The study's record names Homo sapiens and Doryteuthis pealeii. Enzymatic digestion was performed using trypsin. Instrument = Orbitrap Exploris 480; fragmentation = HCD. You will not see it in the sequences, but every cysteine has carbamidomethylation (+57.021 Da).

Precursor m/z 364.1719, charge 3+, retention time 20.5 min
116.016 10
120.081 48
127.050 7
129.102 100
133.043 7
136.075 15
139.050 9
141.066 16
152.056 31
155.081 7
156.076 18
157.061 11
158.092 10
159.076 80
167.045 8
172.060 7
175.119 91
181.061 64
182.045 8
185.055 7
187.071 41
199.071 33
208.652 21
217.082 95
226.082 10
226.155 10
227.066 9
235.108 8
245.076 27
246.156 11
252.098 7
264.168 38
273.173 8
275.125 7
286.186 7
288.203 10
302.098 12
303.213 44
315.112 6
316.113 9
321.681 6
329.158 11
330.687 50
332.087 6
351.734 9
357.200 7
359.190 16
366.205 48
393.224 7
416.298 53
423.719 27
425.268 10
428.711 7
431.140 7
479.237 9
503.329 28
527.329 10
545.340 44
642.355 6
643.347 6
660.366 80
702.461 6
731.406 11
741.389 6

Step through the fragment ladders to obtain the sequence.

Since the precursor at m/z 364.1719 has charge 3+, its neutral mass is 1089.494 Da.

y ladder, read from the C-terminal end, beginning with water plus a proton (19.018):
y1 175.119: +156.101 = R
y2 303.213: +128.094 = K
y3 416.298: +113.085 = L/I
y4 545.340: +129.042 = E
y5 660.366: +115.026 = D
y6 731.406: +71.040 = A
End of the y ladder to MH+: 359.10 = residues not identified by this step

With a proton (1.007) as the starting point, the b ladder from the N-terminus reads:
b2 245.076: +244.069 = maybe D + E, or M(+15.99) + P; order not shown
b 431.140: +186.064 = maybe W, or A + D, or E + G; order not shown

b 245.076 plus y 731.406 differs from the neutral mass plus two protons by 115.03 = perhaps D

Combined: (244.069 Da)(115.03 Da)ADELKR. These steps give only the mass of each gap. L is written for L/I.

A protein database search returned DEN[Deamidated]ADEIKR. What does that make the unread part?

Gap 244.069 -> DE (244.070)
Gap 115.03 -> N[Deamidated] (115.027)
Whole peptide: calculated 1089.494 Da, measured 1089.494.

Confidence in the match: very strong, 99%
Matched peaks: y1 = 175.119, y2 = 303.213, y3 = 416.298, y3++ = 208.652, y4 = 545.340, y4++ = 273.173, y5 = 660.366, y5++ = 330.687, y6 = 731.406, y6++ = 366.205, y7++ = 423.719, b2 = 245.076, b4 = 431.140, y1-NH3 = 158.092, y2-NH3 = 286.186, y4-H2O = 527.329, y4-H2O++ = 264.168, y5-H2O = 642.355, y5-NH3 = 643.347, y5-H2O++ = 321.681, y6-H2O++ = 357.200, y8-H2O++ = 479.237, b2-H2O = 227.066, a2 = 217.082, internal N[Deamidated]A-CO = 159.076, internal N[Deamidated]A = 187.071, internal N[Deamidated]AD = 302.098, internal EN[Deamidated]A = 316.113